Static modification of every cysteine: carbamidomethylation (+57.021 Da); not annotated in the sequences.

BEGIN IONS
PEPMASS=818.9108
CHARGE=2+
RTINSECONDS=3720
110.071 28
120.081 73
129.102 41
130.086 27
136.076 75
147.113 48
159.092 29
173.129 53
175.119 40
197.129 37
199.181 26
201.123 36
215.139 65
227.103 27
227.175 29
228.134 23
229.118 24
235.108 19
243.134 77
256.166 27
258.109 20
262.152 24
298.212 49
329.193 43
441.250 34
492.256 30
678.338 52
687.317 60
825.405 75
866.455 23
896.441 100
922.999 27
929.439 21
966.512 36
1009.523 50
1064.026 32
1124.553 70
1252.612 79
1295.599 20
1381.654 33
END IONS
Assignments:
175.119 y1 +R
329.193 y3 +GP
492.256 y4 +Y
678.338 y5 +W
825.405 y6 +F
896.441 y7 +A
1009.523 y8 +L
1124.553 y9 +D
1252.612 y10 +Q
1381.654 y11 +E
256.166 b3 +AAL
201.123 internal DL-CO
215.139 internal LE-CO
229.118 internal DL
243.134 internal LE
258.109 internal EQ
120.081 immonium F
136.076 immonium Y
159.092 immonium W
Proposed peptide: AALEQDLAFWYGPR
How sure: very strong, 99%
Monoisotopic mass: 1635.8045 Da
Error: +1.5 ppm
Share of listed intensity explained: 59%
Backbone bonds with an ion: 10 of 13
Order taken from the database: A1-L3, G12-P13

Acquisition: The sample comes from Homo sapiens. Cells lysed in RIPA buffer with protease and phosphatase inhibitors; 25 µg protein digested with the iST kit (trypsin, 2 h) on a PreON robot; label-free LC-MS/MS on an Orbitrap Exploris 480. Recorded for this sample: material: PBMC-derived macrophages; treatment: untreated; time: 48 h; medium: RPMI-1640 with 5% human serum and M-CSF. Proteins were cut into peptides with trypsin. Instrument = Orbitrap Exploris 480; fragmentation = HCD.